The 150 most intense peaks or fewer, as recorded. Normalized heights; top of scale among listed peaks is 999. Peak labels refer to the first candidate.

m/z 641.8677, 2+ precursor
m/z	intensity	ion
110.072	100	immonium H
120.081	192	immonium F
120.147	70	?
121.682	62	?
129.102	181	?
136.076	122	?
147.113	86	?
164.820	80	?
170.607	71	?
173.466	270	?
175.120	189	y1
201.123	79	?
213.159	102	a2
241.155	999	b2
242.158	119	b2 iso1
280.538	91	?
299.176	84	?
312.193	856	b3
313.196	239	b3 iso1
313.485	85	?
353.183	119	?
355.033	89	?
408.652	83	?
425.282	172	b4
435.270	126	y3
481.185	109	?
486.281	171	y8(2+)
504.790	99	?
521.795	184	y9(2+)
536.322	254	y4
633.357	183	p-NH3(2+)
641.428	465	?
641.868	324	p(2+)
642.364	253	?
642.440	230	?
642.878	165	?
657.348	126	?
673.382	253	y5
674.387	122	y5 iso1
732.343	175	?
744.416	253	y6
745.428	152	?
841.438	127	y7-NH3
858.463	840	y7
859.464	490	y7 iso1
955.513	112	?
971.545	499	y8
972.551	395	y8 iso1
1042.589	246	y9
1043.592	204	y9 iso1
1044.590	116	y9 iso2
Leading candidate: [+27.9949]-IVALNAHTFLR
Conf.: 90%
Elemental formula: C59H95N17O15
Explained intensity: 69%
Cleavages seen: 8 of 10
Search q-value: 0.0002
Observed mass: 1281.721 Da

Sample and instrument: Sample source (organism): Homo sapiens. The sample: material: immortalized podocytes, streptavidin pulldown; treatment: BioID bait Cdc42; genotype: wild type. Peptides were produced with trypsin as the protease. Spectra were acquired on Orbitrap Fusion.